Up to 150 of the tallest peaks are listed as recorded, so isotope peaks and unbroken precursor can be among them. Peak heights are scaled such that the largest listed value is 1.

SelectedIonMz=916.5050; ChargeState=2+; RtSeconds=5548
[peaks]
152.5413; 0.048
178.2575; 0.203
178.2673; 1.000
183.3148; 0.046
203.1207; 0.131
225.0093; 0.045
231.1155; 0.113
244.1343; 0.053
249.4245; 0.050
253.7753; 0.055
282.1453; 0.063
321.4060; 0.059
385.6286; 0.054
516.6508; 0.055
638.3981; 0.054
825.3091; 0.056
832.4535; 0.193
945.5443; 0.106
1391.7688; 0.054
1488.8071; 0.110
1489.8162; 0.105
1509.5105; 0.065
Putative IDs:
1. MVIPTTMLLPTTWLSK, probable
Calculated monoisotopic mass: 1830.9988 Da | Bonds covered: 5 of 15 | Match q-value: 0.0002 | From protein: NADH-ubiquinone oxidoreductase chain 4 (ND4, A0A895G7S4) | Protein positions: 4-19
Explained peaks: 203.1207 is a2, 231.1155 is b2, 832.4535 is y7, 945.5443 is y8, 1391.7688 is y12, 1488.8071 is y13, 1489.8162 is y13 M+1

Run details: The peptides result from digestion with trypsin. Which instrument and fragmentation? Orbitrap Fusion Lumos and HCD.